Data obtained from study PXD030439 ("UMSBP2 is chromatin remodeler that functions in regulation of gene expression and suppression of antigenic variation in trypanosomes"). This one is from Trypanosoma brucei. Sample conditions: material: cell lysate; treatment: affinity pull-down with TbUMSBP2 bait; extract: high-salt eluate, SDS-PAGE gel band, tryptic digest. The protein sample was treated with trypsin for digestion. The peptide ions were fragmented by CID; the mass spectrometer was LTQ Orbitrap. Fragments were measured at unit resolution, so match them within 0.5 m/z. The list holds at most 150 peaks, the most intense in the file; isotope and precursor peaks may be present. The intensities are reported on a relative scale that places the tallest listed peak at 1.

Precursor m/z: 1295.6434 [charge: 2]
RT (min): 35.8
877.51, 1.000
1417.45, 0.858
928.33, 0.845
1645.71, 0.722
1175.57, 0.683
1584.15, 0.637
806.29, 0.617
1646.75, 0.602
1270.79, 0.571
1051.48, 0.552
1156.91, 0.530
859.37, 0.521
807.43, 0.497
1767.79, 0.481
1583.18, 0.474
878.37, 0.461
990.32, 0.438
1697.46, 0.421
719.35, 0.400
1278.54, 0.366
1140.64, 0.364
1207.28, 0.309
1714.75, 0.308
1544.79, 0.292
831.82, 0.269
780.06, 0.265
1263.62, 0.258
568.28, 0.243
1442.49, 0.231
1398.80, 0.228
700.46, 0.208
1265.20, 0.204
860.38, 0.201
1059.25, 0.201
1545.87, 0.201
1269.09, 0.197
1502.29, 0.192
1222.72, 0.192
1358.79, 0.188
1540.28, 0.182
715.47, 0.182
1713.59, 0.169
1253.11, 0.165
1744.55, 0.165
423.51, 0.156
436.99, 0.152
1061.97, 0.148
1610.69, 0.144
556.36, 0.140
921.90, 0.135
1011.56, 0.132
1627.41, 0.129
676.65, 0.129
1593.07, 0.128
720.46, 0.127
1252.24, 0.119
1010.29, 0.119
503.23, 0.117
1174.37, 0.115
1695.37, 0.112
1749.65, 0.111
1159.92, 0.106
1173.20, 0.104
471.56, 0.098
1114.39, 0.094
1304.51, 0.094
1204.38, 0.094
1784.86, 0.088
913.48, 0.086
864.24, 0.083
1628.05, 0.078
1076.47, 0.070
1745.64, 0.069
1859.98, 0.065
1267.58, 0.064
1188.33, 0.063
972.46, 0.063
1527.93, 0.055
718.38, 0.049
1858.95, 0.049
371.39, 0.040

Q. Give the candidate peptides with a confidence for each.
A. QVEDIM[Oxidation]NVTQIQNALASTDDQIK
Match confidence: 99%

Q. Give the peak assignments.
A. y4 at 503.23; y6 at 719.35; y7 at 806.29; y8 at 877.51; y9 at 990.32; y11 at 1175.57; y14 at 1544.79; y15 at 1645.71; y17 at 1858.95; b10 at 1174.37; b15 at 1713.59; b16 at 1784.86; y3-NH3 at 371.39; y9-H2O at 972.46; y14-NH3 at 1527.93; y15-H2O at 1628.05; y21-H2O²⁺ at 1173.20; b5-NH3 at 568.28; b6-NH3 at 715.47; b8-NH3 at 928.33; y13-H2O or b12-NH3 at 1398.80; y6 isotope at 720.46; y8 isotope at 878.37; y14 isotope at 1545.87; y15 isotope at 1646.75; y17 isotope at 1859.98